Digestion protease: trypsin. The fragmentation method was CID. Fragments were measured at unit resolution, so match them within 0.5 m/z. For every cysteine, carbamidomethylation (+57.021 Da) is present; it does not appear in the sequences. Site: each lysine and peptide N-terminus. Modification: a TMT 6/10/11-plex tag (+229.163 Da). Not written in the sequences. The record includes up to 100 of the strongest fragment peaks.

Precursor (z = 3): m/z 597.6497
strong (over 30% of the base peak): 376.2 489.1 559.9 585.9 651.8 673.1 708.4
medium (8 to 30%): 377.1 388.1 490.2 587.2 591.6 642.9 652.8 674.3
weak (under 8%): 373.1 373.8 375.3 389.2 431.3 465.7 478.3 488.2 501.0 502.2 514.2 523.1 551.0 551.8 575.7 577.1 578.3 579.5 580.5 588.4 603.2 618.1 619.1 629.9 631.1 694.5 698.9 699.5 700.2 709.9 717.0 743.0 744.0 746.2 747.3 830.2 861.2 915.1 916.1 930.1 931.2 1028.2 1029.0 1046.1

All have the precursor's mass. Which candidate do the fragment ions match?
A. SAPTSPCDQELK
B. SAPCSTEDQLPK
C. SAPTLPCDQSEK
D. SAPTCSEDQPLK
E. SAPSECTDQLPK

Candidate A: SAPTSPCDQELK.

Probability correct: 0.99
Peak assignments:
ion	m/z
b10^2+	651.8
b11^2+	708.4
y1	376.2
y2	489.1
y7^2+	559.9
b5	673.1
y2 isotope	490.2
b5 isotope	674.3
p-18^3+	591.6
y1 isotope	377.1
b10-18^2+	642.9
b9^2+	587.2
b2	388.1
y3	618.1
b8^2+	523.1
y5^2+	431.3
y3 isotope	619.1
y4^2+	373.8
b7^2+	465.7
b9-18^2+	578.3
y4	746.2
b7	930.1
b2 isotope	389.2